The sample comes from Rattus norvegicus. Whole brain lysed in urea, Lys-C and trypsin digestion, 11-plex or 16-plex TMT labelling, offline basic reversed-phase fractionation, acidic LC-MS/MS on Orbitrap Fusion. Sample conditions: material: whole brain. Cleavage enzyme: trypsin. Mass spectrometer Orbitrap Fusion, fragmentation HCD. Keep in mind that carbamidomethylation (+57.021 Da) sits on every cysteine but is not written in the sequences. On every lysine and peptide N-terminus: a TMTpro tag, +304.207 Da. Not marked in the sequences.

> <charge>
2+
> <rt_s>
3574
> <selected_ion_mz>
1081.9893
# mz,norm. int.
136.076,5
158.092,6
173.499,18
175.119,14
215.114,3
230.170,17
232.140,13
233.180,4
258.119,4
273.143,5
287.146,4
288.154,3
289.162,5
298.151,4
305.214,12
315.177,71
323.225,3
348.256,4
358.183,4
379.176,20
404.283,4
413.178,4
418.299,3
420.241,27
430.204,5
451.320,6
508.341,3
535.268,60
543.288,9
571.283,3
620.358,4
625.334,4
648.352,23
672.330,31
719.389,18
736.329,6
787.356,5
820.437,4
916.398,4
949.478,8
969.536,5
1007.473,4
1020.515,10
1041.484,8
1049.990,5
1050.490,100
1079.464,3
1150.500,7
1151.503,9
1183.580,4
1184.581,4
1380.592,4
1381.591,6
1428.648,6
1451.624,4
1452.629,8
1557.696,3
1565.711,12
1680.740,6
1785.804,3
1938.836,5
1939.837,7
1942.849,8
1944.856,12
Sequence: DDIATEAYEDELDM[+15.9949]GR (high, 99%)
Mods: oxidation on M14
Formula: C83[13C]7H140N20[15N]2O37S
Calculated mass: 2161.9646 Da
Precursor mass error: -0.3 ppm
Residues whose order the peaks leave open: E9-D10, E11-D13
Assignments: 175.119 -> y1; 232.140 -> y2; 379.176 -> y3; 736.329 -> y6; 420.241 -> b1; 535.268 -> b2; 648.352 -> b3; 719.389 -> b4; 820.437 -> b5; 949.478 -> b6; 1020.515 -> b7; 1183.580 -> b8; 158.092 -> y1-NH3; 215.114 -> y2-NH3; 315.177 -> y3-CH4SO; 430.204 -> y4-CH4SO; 543.288 -> y5-CH4SO; 672.330 -> y6-CH4SO; 787.356 -> y7-CH4SO; 916.398 -> y8-CH4SO; 1079.464 -> y9-CH4SO; 1150.500 -> y10-CH4SO; 1380.592 -> y12-CH4SO; 1451.624 -> y13-CH4SO; 620.358 -> a3; 1049.990 -> precursor-CH4SO²⁺; 136.076 -> immonium Y; 305.214 -> whole tag; 1151.503 -> y10-CH4SO 13C; 1184.581 -> b8 13C; 1381.591 -> y12-CH4SO 13C